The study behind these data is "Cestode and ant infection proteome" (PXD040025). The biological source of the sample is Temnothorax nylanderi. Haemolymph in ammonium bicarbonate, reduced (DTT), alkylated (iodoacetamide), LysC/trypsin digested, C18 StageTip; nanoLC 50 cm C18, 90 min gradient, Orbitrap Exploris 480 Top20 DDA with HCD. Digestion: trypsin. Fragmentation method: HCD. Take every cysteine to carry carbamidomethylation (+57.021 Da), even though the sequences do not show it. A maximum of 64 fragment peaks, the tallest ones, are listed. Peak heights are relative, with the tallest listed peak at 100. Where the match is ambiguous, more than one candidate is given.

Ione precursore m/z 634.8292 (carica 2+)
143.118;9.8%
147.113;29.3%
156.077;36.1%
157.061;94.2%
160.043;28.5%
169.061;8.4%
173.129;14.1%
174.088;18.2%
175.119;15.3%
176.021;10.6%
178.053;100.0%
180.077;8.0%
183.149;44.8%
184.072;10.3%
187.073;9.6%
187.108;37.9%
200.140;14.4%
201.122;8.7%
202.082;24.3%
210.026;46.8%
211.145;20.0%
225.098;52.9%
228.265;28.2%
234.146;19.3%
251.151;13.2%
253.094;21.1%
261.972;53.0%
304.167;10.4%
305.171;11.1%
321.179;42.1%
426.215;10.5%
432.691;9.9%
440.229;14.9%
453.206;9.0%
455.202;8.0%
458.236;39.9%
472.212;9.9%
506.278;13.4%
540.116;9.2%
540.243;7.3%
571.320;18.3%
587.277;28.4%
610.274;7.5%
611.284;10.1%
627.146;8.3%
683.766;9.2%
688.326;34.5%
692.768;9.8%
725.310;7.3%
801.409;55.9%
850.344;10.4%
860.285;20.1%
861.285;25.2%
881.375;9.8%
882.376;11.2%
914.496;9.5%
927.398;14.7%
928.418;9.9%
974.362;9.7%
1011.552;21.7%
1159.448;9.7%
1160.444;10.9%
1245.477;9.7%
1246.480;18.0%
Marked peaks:
175.119: y1 +R
304.167: y2 +E
587.277: y5 +PEG
688.326: y6 +T
801.409: y7 +L
914.496: y8 +I
1011.552: y9 +P
506.278: y9 2+
187.073: b2 +EG
472.212: y4-H2O
169.061: b2-H2O
What it could be:
1. EGAPILTPEGER 0.95
Mods: none; Molecular formula: C54H89N15O20; Precursor error: +2.4 ppm; Backbone bonds with an ion: 8 of 11; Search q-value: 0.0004; Order not fixed by the main ion series: E1-G2, P8-G10